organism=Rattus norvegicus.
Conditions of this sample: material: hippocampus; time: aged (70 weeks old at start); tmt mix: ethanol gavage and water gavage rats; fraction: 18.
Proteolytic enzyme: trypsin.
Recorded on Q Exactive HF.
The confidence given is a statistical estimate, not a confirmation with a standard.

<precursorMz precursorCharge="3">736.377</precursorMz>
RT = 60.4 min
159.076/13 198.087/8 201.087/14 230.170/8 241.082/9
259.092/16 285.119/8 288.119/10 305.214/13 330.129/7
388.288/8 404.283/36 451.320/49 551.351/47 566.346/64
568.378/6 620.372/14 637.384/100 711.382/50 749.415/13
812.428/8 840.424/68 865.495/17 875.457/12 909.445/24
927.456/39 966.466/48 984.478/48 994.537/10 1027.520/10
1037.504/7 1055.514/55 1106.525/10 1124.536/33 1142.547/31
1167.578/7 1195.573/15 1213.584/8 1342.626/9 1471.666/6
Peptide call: (+304.21)-VFC(+57.02)ESGASAEEVADK(+304.21), probability 99%
PTMs: a TMTpro tag on the N-terminus, carbamidomethylation on C3 and a TMTpro tag on K15
Chemical formula: C82[13C]14H153N19[15N]4O33S
Intensity explained: 90%
Backbone bonds with an ion: 14 of 14
Protein: Threonine synthase-like 1 (Thnsl1, E9PTK4)
Residues: 201-215
Protein's organism: Rattus norvegicus
Measured neutral mass: 2206.109 Da
Explained peaks: y1 (451.320) | y2 (566.346) | y3 (637.384) | y5 (865.495) | y6 (994.537) | b1 (404.283) | b2 (551.351) | b3 (711.382) | b4 (840.424) | b5 (927.456) | b6 (984.478) | b7 (1055.514) | b8 (1142.547) | b9 (1213.584) | b10 (1342.626) | b11 (1471.666) | b5-H2O (909.445) | b6-H2O (966.466) | b7-H2O (1037.504) | b8-H2O (1124.536) | b9-H2O (1195.573) | a4 (812.428) | a7 (1027.520) | int(AS) (159.076) | int(AE) (201.087) | int(EE-H2O) (241.082) | int(EE) (259.092) | int(SAE) (288.119) | int(AEE) (330.129) | whole tag (305.214)